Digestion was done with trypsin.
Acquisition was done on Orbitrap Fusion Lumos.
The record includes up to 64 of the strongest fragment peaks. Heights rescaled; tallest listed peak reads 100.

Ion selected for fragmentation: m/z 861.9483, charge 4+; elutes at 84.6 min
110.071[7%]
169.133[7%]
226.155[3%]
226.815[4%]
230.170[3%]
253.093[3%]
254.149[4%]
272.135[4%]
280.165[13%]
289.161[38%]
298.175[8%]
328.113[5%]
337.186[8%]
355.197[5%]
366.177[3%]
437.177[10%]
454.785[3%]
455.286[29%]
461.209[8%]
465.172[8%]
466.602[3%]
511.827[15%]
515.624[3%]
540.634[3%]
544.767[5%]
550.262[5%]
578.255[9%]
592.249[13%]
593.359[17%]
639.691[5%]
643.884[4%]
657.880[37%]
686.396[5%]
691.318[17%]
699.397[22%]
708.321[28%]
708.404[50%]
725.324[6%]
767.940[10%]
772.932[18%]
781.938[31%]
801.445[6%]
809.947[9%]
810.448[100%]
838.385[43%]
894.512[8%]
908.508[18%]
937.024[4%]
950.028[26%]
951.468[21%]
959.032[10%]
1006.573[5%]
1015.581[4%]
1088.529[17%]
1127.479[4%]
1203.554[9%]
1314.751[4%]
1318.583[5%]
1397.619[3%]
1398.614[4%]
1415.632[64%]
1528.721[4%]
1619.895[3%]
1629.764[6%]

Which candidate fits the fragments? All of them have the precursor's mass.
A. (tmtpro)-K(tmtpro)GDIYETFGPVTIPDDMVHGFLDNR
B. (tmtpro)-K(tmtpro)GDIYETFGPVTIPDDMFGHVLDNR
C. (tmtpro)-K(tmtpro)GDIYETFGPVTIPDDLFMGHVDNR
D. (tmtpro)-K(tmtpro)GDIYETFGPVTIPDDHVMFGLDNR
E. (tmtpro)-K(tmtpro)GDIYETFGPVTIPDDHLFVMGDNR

Choose E, (tmtpro)-K(tmtpro)GDIYETFGPVTIPDDHLFVMGDNR. Matched b and y ions by option: 21 for A, 21 for B, 21 for C, 22 for D and 26 for E.

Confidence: 99%
Labelled peaks: 110.071 -> imm(H) | 253.093 -> DH internal | 254.149 -> GPV internal | 272.135 -> y2-NH3 | 280.165 -> PVT-H2O internal | 289.161 -> y2 | 298.175 -> PVT internal | 328.113 -> PDD internal | 355.197 -> GPVT internal | 366.177 -> DHL internal | 455.286 -> b3++ | 461.209 -> y4 | 465.172 -> PDDH internal | 511.827 -> b4++ | 544.767 -> y9++ | 578.255 -> PDDHL internal | 592.249 -> y5 | 593.359 -> b5++ | 657.880 -> b6++ | 691.318 -> y6 | 699.397 -> b7-H2O++ | 708.321 -> y12++ | 708.404 -> b7++ | 725.324 -> PDDHLF internal | 772.932 -> b8-H2O++ | 781.938 -> b8++ | 801.445 -> b9-H2O++ | 810.448 -> b9++ | 838.385 -> y7 | 908.508 -> b11++ | 950.028 -> b12-H2O++ | 951.468 -> y8 | 959.032 -> b12++ | 1006.573 -> b13-H2O++ | 1015.581 -> b13++ | 1088.529 -> y9 | 1203.554 -> y10 | 1314.751 -> b6 | 1318.583 -> y11 | 1397.619 -> y12-H2O | 1398.614 -> y12-NH3 | 1415.632 -> y12 | 1528.721 -> y13 | 1619.895 -> b9 | 1629.764 -> y14